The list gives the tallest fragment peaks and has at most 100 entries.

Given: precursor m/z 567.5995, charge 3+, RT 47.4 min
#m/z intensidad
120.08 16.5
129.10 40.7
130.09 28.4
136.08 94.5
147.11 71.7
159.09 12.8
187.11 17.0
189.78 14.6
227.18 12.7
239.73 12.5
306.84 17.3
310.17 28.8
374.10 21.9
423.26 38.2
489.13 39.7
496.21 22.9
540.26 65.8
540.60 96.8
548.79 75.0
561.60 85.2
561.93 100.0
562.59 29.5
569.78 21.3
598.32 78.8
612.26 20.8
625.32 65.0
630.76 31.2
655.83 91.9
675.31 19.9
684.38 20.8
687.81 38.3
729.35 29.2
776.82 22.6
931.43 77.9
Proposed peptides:
- QDM[Oxidation]DVERSVSDLYK: confident, 99%
PTMs: oxidation on M3 | Monoisotopic mass: 1699.7723 Da | Mass error: +2.6 ppm | Cleavages seen: 8 of 13 | Protein match: Probable JmjC domain-containing histone demethylation protein 2C (JMJD1C, Q15652) | Taxon: Homo sapiens | Residues the ladder does not order: Q1-D2, E6-V9, S10-D11
Fragment assignments: 129.10 y(1)-H2O, 130.09 y(1)-NH3, 136.08 imm(Y), 147.11 y(1), 310.17 y(2), 374.10 b(3)-NH3, 423.26 y(3), 489.13 b(4)-NH3, 548.79 y(9) 2+, 561.60 precursor-H2O 3+, 561.93 precursor-NH3 3+, 598.32 y(10) 2+, 625.32 y(5), 630.76 b(11)-H2O 2+, 655.83 y(11) 2+, 729.35 y(12) 2+

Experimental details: Species of origin: Homo sapiens. Sample details: strain: U2OS; extract: His10-SUMO-2 conjugate purification (denaturing). The protease here was trypsin. Frag. method: HCD.